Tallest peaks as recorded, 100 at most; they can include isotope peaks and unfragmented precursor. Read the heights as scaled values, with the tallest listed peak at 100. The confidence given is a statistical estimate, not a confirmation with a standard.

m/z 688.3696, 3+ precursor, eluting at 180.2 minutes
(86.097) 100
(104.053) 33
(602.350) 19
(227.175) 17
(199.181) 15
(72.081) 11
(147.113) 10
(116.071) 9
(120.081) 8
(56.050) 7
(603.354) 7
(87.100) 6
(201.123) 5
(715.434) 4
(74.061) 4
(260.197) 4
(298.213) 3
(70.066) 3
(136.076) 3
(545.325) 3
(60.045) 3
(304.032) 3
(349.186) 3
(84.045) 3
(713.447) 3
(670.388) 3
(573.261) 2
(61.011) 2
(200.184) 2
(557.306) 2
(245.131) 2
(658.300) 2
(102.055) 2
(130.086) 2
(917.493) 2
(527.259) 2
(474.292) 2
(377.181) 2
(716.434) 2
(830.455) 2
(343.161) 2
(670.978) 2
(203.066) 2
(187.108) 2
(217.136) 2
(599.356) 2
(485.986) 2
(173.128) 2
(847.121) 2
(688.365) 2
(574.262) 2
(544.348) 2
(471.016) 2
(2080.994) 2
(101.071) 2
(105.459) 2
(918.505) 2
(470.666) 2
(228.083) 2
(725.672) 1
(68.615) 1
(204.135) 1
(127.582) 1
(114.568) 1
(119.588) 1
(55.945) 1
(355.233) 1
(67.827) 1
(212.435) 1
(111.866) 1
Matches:
* ILAGPFATMMLSDLGADVIK (prob. 99%)
Elemental formula: C93H155N21O27S2
Calculated mass: 2062.0843 Da
Share of listed intensity explained: 78%
From protein: L-carnitine dehydratase/bile acid-inducible protein F (CNAG_03829, J9VNQ8)
Taxon: Cryptococcus neoformans
Precursor neutral mass: 2062.087 Da
Fragment assignments: 147.113 = y1, 74.061 = y1²⁺, 260.197 = y2, 474.292 = y4, 545.325 = y5, 602.350 = y6, 715.434 = y7, 830.455 = y8, 917.493 = y9, 227.175 = b2, 298.213 = b3, 355.233 = b4, 599.356 = b6, 670.388 = b7, 130.086 = y1-NH3, 199.181 = a2, 688.365 = precursor³⁺, 173.128 = internal LS-CO, 201.123 = internal LS, 203.066 = internal SD, 217.136 = internal ML-CO, 245.131 = internal ML, 343.161 = internal GADV, 60.045 = imm. S, 70.066 = imm. P, 72.081 = imm. V, 86.097 = imm. L/I, 104.053 = imm. M, 120.081 = imm. F, 87.100 = imm. L/I isotope, 200.184 = a2 isotope, 603.354 = y6 isotope, 716.434 = y7 isotope

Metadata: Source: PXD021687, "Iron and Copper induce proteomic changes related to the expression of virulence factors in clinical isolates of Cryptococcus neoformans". The sample originates from Cryptococcus neoformans VNI. Sample details: strain: clinical isolate 2807 (VNI); material: cytoplasmic protein extract of yeast cells; medium: minimal medium. Cleaved with trypsin. MS instrument: Q Exactive HF.